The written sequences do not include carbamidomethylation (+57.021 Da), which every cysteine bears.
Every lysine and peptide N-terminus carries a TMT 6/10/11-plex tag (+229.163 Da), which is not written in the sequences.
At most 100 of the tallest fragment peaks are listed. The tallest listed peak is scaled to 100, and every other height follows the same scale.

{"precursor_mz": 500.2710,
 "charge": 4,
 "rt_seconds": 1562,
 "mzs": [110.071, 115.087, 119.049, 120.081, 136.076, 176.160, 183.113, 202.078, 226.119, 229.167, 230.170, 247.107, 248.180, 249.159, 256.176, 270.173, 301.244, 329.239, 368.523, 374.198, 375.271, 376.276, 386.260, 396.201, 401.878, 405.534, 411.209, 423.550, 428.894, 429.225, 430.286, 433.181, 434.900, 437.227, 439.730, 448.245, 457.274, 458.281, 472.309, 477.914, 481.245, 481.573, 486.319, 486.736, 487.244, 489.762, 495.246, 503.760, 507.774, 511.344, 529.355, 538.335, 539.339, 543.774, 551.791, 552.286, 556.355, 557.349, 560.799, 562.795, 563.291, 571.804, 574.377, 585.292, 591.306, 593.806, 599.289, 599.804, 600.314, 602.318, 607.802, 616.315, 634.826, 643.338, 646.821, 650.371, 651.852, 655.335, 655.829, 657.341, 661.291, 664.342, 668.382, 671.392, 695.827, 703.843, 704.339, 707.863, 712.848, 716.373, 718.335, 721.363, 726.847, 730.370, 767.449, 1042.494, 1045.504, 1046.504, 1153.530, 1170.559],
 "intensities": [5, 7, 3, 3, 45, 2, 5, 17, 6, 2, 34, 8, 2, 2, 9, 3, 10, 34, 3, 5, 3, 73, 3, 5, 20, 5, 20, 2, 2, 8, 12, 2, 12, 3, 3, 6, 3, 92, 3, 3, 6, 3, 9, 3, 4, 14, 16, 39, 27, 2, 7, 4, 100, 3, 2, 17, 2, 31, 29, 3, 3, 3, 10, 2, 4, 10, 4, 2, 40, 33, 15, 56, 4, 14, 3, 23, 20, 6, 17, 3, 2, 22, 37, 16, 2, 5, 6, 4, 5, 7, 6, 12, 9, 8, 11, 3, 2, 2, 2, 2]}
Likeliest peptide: no reliable match
Measured neutral mass: 1997.055 Da

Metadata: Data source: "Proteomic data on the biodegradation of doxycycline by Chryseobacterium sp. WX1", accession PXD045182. This one is from Chryseobacterium sp. P567. Cells lysed in 8 M urea/1% SDS with sonication, BCA quantified, reduced, alkylated, digested; peptides TMT-labelled, pooled, fractionated by high-pH C18 UPLC; fractions analysed on Orbitrap Exploris 480. Sample details: strain: WX1; material: cells; time: 24 h; medium: doxycycline degradation medium. For digestion, trypsin was used. Instrument and fragmentation method: Orbitrap Exploris 480, HCD.